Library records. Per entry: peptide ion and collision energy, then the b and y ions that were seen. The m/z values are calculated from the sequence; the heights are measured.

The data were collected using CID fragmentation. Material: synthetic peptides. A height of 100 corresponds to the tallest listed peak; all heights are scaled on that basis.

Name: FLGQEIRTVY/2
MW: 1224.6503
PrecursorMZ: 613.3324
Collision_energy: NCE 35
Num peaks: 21
182.08 4 y1
261.16 9 b2
281.15 2 y2
318.18 1 b3
382.20 2 y3
422.74 4 b7++
446.24 4 b4
473.26 25 b8++
483.26 2 y8++
522.80 100 b9++
538.30 19 y4
539.80 6 y9++
575.28 7 b5
651.38 10 y5
688.37 8 b6
780.43 9 y6
844.47 10 b7
908.48 2 y7
945.52 10 b8
965.51 28 y8
1044.58 18 b9

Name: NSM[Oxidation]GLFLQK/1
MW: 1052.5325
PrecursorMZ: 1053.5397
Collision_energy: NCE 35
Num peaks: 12
349.12 4 b3
388.26 45 y3
406.14 2 b4
519.22 16 b5
535.32 100 y4
648.41 51 y5
666.29 36 b6
705.43 77 y6
779.38 53 b7
852.46 41 y7
907.43 49 b8
939.50 41 y8

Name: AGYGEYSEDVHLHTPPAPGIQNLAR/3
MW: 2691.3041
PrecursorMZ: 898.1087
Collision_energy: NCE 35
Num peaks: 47
292.13 1 b3
349.15 3 b4
434.75 9 y8++
470.27 2 y9++
473.28 1 y4
478.19 4 b5
518.80 7 y10++
567.32 100 y11++
601.34 5 y5
617.85 5 y12++
641.26 7 b6
686.38 3 y13++
714.43 2 y6
728.29 3 b7
729.82 8 b13++
742.92 8 y14++
771.45 15 y7
780.34 37 b14++
811.45 16 y15++
828.87 3 b15++
857.33 5 b8
860.98 16 y16++
868.50 39 y8
877.39 6 b16++
912.91 13 b17++
918.50 11 y17++
939.54 4 y9
972.36 7 b9
983.02 8 y18++
1026.53 40 y19++
1036.59 13 y10
1046.49 4 b20++
1071.43 4 b10
1108.07 51 y20++
1133.64 46 y11
1167.54 1 b22++
1172.59 9 y21++
1201.10 25 y22++
1208.49 6 b11
1234.69 5 y12
1259.60 3 b24++
1282.63 2 y23++
1311.14 1 y24++
1321.57 6 b12
1371.75 1 y13
1458.63 5 b13
1559.68 23 b14

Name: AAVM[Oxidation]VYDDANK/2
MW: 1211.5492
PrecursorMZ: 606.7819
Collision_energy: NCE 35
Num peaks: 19
242.15 7 b3
261.16 3 y2
332.19 4 y3
389.19 23 b4
447.22 10 y4
486.21 19 y8++
488.25 31 b5
535.74 100 y9++
562.25 22 y5
571.26 7 y10++
651.32 13 b6
725.31 75 y6
766.34 7 b7
824.38 51 y7
881.37 4 b8
952.41 6 b9
971.41 42 y8
1066.45 5 b10
1070.48 5 y9

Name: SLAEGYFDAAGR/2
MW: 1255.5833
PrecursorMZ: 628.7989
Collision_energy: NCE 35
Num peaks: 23
201.12 18 b2
232.14 15 y2
272.16 22 b3
303.18 12 y3
374.21 21 y4
401.20 24 b4
428.70 1 y8++
458.22 13 b5
489.24 27 y5
493.22 4 y9++
528.74 68 y10++
585.28 5 y11++
621.29 19 b6
636.31 64 y6
768.36 13 b7
799.37 34 y7
856.39 100 y8
883.38 10 b8
954.42 8 b9
985.44 42 y9
1025.46 14 b10
1056.47 44 y10
1082.48 3 b11

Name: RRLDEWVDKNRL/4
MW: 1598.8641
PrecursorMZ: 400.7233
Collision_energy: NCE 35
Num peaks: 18
265.67 15 y4++
271.16 33 b4++
286.15 3 b6+++
288.20 3 y2
323.19 7 y5++
335.69 11 b5++
372.72 100 y6++
392.20 17 y9+++
428.72 28 b6++
429.89 2 y10+++
465.76 6 y7++
478.26 14 b7++
490.26 8 b11+++
530.34 15 y4
535.77 41 b8++
541.32 2 b4
599.82 2 b9++
645.37 11 y5

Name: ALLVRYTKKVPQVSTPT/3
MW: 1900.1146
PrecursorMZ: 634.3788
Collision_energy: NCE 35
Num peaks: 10
217.12 9 y2
537.35 2 b9++
553.38 1 b5
586.88 7 b10++
699.43 2 b12++
729.38 2 y7
748.97 10 b13++
792.49 8 b14++
843.01 100 b15++
859.00 4 y15++